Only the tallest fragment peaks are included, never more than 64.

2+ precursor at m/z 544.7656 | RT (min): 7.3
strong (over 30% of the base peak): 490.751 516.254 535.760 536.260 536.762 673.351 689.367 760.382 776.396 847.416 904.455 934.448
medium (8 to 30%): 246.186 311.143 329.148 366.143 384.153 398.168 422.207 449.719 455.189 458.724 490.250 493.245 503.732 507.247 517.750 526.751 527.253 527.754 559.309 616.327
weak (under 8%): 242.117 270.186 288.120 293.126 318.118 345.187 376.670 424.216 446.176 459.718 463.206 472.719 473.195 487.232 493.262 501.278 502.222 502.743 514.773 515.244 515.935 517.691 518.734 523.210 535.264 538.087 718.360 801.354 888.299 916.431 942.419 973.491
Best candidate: GPSSSGGPSQ(deam)VK
Posterior probability: 95%
Chemical formula: C44H73N13O19 | Bond coverage: 9 of 11 | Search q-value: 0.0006 | Observed mass: 1087.517 Da | Order taken from the database: P8-Q10
Assignments: 242.117 b3, 246.186 y2, 329.148 b4, 398.168 b5-H2O, 424.216 y9 2+, 455.189 b6-H2O, 458.724 y10-H2O 2+, 473.195 b6, 507.247 y11-H2O 2+, 516.254 y11 2+, 535.760 p-H2O 2+, 536.260 p-NH3 2+, 536.762 p-NH3 2+ iso1, 559.309 y5, 616.327 y6, 673.351 y7, 760.382 y8, 847.416 y9, 916.431 y10-H2O, 934.448 y10, 942.419 b11

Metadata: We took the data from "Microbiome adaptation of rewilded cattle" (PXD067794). Sample origin: Bos taurus. Protease: trypsin. Data acquired on timsTOF Pro.